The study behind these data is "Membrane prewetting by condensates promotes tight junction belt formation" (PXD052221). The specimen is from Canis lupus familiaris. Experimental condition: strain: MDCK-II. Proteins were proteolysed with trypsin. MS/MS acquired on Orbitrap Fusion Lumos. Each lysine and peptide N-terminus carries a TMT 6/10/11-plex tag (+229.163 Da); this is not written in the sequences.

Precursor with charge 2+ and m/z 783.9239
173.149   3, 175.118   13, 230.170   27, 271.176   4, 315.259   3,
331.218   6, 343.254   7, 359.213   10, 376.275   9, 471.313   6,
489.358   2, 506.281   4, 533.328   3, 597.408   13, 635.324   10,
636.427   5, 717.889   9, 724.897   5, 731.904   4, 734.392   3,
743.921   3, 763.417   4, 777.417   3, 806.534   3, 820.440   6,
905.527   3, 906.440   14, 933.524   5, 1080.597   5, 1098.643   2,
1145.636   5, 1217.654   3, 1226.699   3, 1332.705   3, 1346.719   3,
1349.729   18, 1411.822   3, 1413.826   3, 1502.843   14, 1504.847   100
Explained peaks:
- 175.118: y1
- 359.213: b1
- 506.281: b2
- 635.324: b3
- 734.392: b4
- 906.440: b6
- 271.176: y2-NH3
- 597.408: y5-CH4SO
- 331.218: a1
- 230.170: tag ion
Match: EFEVGDIM[+15.9949]LIR (0.99)
Mass error: +0.4 ppm | Share of listed intensity explained: 30% | From protein: Purine nucleoside phosphorylase (PNP, A0A8C0MLT7) | Location: 124-134 | Protein's organism: Canis lupus | Residues the ladder does not order: G5-D6, I7-I10